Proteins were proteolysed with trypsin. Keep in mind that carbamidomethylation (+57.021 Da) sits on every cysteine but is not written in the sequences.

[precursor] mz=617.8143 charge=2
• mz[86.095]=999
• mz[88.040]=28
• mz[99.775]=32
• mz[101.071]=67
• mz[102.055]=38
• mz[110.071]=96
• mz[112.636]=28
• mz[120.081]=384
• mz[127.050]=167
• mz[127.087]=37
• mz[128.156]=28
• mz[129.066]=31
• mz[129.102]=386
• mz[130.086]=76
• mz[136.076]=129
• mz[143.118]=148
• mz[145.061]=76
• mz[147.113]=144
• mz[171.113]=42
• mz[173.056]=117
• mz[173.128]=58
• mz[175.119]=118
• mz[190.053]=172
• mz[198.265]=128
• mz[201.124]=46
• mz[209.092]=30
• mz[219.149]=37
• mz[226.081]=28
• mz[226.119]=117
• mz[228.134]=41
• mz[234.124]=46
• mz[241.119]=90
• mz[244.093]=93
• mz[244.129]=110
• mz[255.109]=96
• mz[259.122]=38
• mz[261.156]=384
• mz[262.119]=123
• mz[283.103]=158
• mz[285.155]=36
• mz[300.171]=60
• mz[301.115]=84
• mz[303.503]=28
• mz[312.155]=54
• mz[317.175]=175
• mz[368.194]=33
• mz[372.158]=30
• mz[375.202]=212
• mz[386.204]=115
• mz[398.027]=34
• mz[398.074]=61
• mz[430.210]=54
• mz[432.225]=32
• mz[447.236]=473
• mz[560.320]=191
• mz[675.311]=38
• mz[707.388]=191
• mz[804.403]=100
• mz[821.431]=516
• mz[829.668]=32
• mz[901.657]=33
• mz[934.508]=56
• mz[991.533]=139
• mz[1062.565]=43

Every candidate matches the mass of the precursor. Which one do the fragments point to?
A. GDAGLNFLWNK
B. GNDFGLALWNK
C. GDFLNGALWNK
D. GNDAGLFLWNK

GDAGLNFLWNK, candidate A. b and y ions with a match: 13 for A, 5 for B, 7 for C and 6 for D.

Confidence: 0.99
Fragment ions: 86.095 = imm L/I, 88.040 = imm D, 101.071 = int AG-CO, 120.081 = imm F, 129.066 = int AG, 129.102 = y(1)-H2O, 130.086 = y(1)-NH3, 143.118 = int GL-CO, 145.061 = a(2), 147.113 = y(1), 171.113 = int GL, 173.056 = b(2), 226.081 = b(3)-H2O, 228.134 = int LN, 234.124 = int NF-CO, 244.093 = b(3), 244.129 = y(2)-NH3, 261.156 = y(2), 262.119 = int NF, 283.103 = b(4)-H2O, 285.155 = int GLN, 300.171 = int LW, 301.115 = b(4), 375.202 = int LNF, 430.210 = y(3)-NH3, 432.225 = int GLNF, 447.236 = y(3), 560.320 = y(4), 675.311 = b(7), 707.388 = y(5), 804.403 = y(6)-NH3, 821.431 = y(6), 934.508 = y(7), 991.533 = y(8), 1062.565 = y(9)